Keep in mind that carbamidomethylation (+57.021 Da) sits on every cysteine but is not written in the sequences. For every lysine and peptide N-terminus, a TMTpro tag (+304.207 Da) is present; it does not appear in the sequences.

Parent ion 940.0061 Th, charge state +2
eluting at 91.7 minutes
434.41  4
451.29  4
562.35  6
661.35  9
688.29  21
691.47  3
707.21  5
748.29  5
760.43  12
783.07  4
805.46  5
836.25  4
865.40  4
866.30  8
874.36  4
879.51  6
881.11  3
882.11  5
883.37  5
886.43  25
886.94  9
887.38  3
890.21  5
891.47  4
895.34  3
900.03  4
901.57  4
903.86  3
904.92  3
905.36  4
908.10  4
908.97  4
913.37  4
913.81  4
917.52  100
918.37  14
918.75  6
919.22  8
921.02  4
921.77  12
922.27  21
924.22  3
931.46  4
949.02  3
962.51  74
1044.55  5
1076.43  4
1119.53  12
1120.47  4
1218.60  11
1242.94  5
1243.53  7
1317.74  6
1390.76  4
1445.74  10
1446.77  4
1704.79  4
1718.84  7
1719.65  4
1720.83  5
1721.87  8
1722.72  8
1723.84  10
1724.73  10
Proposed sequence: EQVVSDPLAFWQR
Confidence in the match: very strong
Alternatives: nothing close
Calculated mass: 1877.9960 Da
Share of listed intensity explained: 48%
Bond coverage: 9 of 12
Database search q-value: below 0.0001
Organism: Streptomyces formicae
Observed mass: 1877.998 Da
Residues whose order the peaks leave open: S5-D6, P7-L8, W11-Q12
Fragment annotation: y7 = 917.52 | b6 = 962.51 | y7 13C = 918.37 | b4 = 760.43 | y9 = 1119.53 | y10 = 1218.60 | y12 = 1445.74 | b3 = 661.35 | b9 = 1243.53 | y11 = 1317.74 | b2 = 562.35 | y5 = 707.21 | y12 13C = 1446.77 | y9 13C = 1120.47 | b10 = 1390.76 | b12 = 1704.79

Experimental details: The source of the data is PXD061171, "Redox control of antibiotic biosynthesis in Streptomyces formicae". Species of origin: Streptomyces formicae. Experimental condition: material: whole-cell biomass; medium: SFM agar; time: 5 days growth. The proteins were cleaved with trypsin. Which instrument and fragmentation? Orbitrap Eclipse and CID. Fragment tolerance: 0.5 m/z.